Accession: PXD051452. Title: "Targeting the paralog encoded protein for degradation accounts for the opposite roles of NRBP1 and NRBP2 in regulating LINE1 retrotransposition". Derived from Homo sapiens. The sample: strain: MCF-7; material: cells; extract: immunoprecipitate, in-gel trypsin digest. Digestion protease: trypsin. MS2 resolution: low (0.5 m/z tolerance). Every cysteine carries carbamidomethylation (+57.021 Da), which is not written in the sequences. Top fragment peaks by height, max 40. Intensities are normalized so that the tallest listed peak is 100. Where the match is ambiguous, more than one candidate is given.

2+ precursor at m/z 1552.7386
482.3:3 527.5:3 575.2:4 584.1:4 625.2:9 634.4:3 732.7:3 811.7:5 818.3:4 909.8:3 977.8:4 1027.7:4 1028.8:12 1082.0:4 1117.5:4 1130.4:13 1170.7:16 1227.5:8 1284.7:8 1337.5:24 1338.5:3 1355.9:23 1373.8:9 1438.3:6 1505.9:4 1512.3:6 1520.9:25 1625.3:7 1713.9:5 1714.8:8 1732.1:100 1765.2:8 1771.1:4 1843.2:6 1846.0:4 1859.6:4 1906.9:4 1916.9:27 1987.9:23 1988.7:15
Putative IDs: {"TQEDTSSPLSAAGQPENM[Oxidation]DSQQLVSLVQK": "strong"}
Formula: C127H210N36O52S | Calculated mass: 3103.4616 Da | Precursor mass error: +0.4 ppm | Source protein: Transformation/transcription domain-associated protein (TRRAP, Q9Y4A5) | Residues whose order the peaks leave open: T1-Q2, E3-T5, S6-P8, L9-A11, G13-Q14, P15-E16, N17-K29
What each peak is: 1505.9 (y13); 1732.1 (y15 +PE); 1916.9 (y17 +GQ); 1987.9 (y18 +A); 1130.4 (y21^2 +LSA); 1438.3 (y27^2); 575.2 (b5); 1117.5 (b11); 1714.8 (y15-NH3); 1028.8 (b10-H2O); 1170.7 (b12-H2O); 1227.5 (b13-H2O); 1355.9 (b14-H2O); 634.4 (a6)